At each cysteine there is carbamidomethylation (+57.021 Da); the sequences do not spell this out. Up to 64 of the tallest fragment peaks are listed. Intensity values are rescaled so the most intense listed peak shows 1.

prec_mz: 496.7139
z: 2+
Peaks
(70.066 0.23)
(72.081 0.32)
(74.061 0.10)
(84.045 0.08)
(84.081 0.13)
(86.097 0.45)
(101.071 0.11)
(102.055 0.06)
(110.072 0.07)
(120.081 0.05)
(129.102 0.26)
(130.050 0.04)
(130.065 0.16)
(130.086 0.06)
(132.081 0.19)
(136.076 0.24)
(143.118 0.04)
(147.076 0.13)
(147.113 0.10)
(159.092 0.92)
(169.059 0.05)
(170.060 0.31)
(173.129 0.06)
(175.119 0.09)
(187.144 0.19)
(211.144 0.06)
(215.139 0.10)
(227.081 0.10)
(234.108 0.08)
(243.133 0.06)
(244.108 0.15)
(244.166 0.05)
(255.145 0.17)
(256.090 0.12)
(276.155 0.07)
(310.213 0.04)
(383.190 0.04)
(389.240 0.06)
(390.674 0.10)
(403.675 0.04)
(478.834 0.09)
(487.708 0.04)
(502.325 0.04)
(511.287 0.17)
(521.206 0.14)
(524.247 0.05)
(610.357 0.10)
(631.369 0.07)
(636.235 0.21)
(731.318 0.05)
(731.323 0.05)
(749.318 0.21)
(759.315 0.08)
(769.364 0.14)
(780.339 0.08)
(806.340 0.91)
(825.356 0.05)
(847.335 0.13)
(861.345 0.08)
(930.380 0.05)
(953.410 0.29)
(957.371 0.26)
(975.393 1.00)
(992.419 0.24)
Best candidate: WGLDQHSQ with a sodium ion in place of a proton (+21.982 Da); the site is not settled
Chance of being right: 90%
Species: Nitrososphaera viennensis
Neutral mass: 991.413 Da
Fragment ions: 159.09 imm(W), 806.34 y7, 86.10 imm(L/I), 992.42 precursor, 636.24 y5, 749.32 y6, 244.11 b2, 147.08 y1, 101.07 imm(Q), 759.32 b6, 234.11 y2, 84.05 imm(Q-NH3), 110.07 imm(H), 731.32 a6, 130.05 y1-NH3, 487.71 precursor-H2O++, 403.68 y7++

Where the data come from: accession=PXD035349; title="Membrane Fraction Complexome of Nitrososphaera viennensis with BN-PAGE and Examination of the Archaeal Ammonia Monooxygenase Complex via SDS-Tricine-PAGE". The sample was sourced from Nitrososphaera viennensis EN76. Peptides were generated by digestion with trypsin. Measured on Q Exactive HF. Fragments with a clear isotope pattern were recalculated as singly charged ions.